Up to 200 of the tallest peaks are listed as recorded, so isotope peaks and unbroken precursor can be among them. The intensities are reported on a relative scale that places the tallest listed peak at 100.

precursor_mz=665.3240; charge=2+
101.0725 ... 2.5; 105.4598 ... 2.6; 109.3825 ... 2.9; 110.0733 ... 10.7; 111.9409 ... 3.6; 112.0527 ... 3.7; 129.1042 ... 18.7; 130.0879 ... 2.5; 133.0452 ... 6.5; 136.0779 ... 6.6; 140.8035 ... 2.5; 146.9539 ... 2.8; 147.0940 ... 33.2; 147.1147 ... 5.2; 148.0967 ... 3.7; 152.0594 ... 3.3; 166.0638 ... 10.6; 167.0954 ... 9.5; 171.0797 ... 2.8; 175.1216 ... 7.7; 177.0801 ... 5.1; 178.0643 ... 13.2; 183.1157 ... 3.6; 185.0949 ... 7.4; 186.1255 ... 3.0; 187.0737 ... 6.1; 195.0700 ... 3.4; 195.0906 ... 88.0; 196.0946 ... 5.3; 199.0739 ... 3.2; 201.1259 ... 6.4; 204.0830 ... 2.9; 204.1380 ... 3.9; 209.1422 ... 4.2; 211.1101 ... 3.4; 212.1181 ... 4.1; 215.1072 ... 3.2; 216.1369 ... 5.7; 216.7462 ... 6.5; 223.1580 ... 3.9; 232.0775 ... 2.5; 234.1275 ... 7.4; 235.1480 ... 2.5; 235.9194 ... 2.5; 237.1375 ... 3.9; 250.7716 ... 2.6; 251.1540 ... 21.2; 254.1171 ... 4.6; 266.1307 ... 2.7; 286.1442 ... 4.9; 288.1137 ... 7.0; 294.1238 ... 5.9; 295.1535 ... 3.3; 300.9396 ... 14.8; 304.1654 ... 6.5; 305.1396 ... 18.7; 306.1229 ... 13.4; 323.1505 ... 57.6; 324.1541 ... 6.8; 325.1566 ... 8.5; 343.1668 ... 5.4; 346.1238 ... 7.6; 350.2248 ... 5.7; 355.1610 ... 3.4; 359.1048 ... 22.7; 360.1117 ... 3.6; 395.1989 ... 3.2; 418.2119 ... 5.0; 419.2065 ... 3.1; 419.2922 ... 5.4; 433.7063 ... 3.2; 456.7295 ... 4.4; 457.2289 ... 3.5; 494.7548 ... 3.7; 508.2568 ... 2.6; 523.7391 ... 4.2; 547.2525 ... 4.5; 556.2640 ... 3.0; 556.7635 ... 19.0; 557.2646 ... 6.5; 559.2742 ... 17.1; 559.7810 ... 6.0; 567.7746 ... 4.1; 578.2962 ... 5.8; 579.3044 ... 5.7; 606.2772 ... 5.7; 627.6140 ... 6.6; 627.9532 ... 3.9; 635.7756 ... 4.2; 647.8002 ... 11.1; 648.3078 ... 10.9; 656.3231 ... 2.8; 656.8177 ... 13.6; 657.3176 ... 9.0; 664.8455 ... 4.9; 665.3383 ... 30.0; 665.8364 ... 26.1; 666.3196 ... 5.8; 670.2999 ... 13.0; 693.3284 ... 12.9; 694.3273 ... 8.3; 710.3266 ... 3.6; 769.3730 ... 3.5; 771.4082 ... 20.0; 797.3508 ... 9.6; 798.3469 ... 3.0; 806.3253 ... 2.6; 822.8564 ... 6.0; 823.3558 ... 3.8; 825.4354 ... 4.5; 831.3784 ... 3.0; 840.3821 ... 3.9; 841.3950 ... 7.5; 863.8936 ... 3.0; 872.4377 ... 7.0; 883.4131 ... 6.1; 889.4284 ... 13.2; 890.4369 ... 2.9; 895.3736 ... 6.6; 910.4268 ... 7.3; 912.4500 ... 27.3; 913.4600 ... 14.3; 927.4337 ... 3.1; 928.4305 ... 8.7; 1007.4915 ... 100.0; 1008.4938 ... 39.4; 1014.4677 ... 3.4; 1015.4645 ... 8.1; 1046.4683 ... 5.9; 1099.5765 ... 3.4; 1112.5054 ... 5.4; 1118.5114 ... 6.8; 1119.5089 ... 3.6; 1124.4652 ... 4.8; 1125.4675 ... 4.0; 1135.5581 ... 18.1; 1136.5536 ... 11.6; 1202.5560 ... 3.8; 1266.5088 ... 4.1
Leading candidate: GHQPLSYENER - high, 99%
PTMs: none | Molecular formula: C56H84N18O20 | Order not shown by the fragments: G1-H2
Marked peaks: 1007.4915 is y8, 195.0906 is b2, 323.1505 is b3, 1008.4938 is y8 isotope, 305.1396 is b3-H2O, 1135.5581 is y9, 559.2742 is y9-H2O 2+, 656.8177 is parent-NH3 2+, 306.1229 is b3-NH3, 1136.5536 is y9 isotope, 110.0733 is imm H, 797.3508 is y6, 167.0954 is a2, 657.3176 is parent-NH3 2+ isotope, 175.1216 is y1, 910.4268 is y7, 1118.5114 is y9-NH3, 324.1541 is b3 isotope, 136.0779 is imm Y, 304.1654 is y2, 201.1259 is int LS, 559.7810 is y9-H2O 2+ isotope, 196.0946 is b2 isotope, 177.0801 is b2-H2O, 418.2119 is y3, 547.2525 is y4, 710.3266 is y5, 183.1157 is int LS-H2O, 1119.5089 is y9-NH3 isotope, 295.1535 is a3, 798.3469 is y6 isotope, 656.3231 is parent-H2O 2+, 266.1307 is int HQ, 101.0725 is imm Q

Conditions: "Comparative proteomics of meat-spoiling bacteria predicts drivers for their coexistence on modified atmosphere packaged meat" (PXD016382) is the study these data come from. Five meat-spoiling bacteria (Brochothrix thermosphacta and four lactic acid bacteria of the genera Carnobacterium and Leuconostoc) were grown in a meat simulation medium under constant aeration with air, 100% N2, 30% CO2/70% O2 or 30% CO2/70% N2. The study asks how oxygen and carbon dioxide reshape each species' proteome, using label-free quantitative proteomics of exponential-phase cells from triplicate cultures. The sample: material: bacterial cells; medium: meat simulation medium; time: exponential growth phase. Digestion was done with trypsin. The measurements used Q Exactive HF-X as the mass spectrometer and HCD for fragmentation.